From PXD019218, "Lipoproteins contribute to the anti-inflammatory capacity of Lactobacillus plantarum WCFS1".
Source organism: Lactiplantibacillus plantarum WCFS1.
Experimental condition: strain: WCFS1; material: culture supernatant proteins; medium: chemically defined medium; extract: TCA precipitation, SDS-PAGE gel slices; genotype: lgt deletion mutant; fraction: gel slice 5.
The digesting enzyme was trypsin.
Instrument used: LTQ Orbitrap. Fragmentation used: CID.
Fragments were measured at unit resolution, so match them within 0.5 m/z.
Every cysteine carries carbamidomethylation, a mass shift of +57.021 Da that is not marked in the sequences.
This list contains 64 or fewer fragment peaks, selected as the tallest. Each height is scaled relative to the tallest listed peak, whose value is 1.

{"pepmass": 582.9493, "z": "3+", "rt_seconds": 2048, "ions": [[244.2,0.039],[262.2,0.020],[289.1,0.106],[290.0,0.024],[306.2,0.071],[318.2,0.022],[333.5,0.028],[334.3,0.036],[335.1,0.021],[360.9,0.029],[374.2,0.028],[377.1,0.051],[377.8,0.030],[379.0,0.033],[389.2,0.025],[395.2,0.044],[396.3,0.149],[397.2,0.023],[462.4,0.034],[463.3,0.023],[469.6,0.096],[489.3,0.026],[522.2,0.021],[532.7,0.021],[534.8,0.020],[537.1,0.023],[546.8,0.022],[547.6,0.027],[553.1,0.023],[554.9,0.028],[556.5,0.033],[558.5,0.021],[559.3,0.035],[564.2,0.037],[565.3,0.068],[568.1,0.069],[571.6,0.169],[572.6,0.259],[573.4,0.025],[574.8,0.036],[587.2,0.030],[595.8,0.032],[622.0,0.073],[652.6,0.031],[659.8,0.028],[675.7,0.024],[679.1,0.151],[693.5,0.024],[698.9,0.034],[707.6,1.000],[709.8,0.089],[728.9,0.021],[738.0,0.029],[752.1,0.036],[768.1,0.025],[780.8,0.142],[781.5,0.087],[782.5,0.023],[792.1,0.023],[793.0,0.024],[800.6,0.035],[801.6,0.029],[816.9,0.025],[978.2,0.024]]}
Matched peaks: 262.2: y2; 462.4: y4; 572.6: y10 2+; 679.1: y12 2+; 707.6: y13 2+; 780.8: y14 2+; 334.3: b2; 306.2: a2
Peptide call: WFGNVAGFDYKEASR
Confidence: very strong, 99%
Molecular formula: C81H111N21O23; Theoretical neutral mass: 1745.8162 Da; Explained intensity: 44%; Source protein: Glutamine ABC transporter, substrate binding protein (glnH1, F9UM85)